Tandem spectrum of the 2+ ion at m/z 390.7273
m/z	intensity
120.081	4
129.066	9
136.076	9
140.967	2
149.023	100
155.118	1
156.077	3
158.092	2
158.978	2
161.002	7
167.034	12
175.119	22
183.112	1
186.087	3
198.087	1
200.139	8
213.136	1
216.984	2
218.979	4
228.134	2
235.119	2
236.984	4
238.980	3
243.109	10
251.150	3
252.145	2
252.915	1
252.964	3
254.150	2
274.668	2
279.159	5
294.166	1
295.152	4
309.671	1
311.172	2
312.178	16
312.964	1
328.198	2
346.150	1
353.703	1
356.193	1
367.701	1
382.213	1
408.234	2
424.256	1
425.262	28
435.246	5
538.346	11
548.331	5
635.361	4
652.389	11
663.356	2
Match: AGNILHR
Certainty: 99%
Formula: C33H57N13O9 | Cleavages seen: 5 of 6 | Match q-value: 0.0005 | From protein: Uncharacterized protein (PTSG_09338, F2UMC5) | Protein's organism: Salpingoeca rosetta | Neutral mass: 779.440 Da | Order not shown by the fragments: A1-G2
Ion assignments: 425.262: y3, 175.119: y1, 312.178: y2, 652.389: y5, 538.346: y4, 243.109: b3, 129.066: b2, 295.152: y2-NH3, 635.361: y5-NH3, 328.198: a4, 158.092: y1-NH3, 408.234: y3-NH3, 294.166: y2-H2O, 382.213: prec-NH3++, 356.193: b4

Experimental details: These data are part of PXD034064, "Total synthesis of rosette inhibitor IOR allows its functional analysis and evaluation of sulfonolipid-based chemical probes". Proteins were cut into peptides with trypsin.